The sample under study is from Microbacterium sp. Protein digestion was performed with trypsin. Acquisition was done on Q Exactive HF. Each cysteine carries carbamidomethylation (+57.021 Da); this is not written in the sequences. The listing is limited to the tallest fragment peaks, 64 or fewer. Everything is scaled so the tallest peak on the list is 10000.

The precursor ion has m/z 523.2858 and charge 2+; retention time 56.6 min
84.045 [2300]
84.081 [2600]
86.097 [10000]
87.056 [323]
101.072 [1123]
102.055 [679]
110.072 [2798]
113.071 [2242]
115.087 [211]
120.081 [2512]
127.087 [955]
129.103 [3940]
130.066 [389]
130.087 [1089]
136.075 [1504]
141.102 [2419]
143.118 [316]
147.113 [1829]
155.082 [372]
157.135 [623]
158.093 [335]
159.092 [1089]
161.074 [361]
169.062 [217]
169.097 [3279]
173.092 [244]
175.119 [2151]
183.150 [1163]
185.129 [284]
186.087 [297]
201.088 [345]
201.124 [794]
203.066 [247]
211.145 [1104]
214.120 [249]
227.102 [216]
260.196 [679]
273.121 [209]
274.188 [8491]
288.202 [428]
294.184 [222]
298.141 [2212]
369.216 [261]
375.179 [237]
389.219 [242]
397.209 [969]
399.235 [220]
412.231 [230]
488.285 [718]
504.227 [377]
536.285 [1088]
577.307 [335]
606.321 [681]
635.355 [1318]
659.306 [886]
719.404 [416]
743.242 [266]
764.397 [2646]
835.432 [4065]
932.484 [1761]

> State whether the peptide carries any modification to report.
No, nothing to report.

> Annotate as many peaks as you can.
175.12 [y1+]; 274.19 [y2+]; 389.22 [y3+]; 536.29 [y4+]; 635.36 [y5+]; 764.40 [y6+]; 835.43 [y7+]; 932.48 [y8+]; 211.15 [b2+]; 158.09 [y1-NH3+]; 183.15 [a2+]; 141.10 [int PA-CO]; 169.10 [int PA]; 173.09 [int AE-CO]; 201.09 [int AE]; 298.14 [int PAE]; 397.21 [int PAEV]; 659.31 [int PAEVFD]; 84.05 [imm(E-H2O)]; 86.10 [imm(L/I)]; 102.06 [imm(E)]; 120.08 [imm(F)]

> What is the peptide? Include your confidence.
  IPAEVFDVR (0.99)